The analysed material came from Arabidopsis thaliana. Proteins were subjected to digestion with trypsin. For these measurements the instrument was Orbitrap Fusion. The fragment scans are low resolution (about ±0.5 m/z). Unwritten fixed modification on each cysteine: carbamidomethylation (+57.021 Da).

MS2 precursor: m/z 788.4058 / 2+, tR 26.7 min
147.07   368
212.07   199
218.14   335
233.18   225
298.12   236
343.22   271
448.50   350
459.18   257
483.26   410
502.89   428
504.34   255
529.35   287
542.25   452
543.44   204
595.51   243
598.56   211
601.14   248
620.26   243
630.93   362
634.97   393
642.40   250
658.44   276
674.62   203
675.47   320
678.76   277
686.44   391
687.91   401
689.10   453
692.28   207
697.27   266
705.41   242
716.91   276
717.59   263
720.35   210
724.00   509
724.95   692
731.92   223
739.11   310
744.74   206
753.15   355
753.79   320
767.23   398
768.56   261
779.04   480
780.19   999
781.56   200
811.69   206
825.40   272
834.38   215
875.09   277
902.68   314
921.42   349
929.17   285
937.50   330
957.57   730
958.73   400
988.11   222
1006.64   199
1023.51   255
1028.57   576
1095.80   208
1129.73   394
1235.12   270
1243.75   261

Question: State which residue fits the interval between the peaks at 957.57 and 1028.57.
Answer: With a residue mass of 71.04, alanine (A) matches the gap of 71.00.

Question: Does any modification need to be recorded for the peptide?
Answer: No, nothing to report.

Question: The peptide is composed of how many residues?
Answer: 15 residues in total.

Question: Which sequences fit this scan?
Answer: {"GFKNTAGIEPEDVAK": "99%"}

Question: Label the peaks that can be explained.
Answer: 147.07 -> y1, 218.14 -> y2, 658.44 -> y6, 686.44 -> y13 2+, 957.57 -> y9, 958.73 -> y9 13C, 1028.57 -> y10, 1129.73 -> y11, 1243.75 -> y12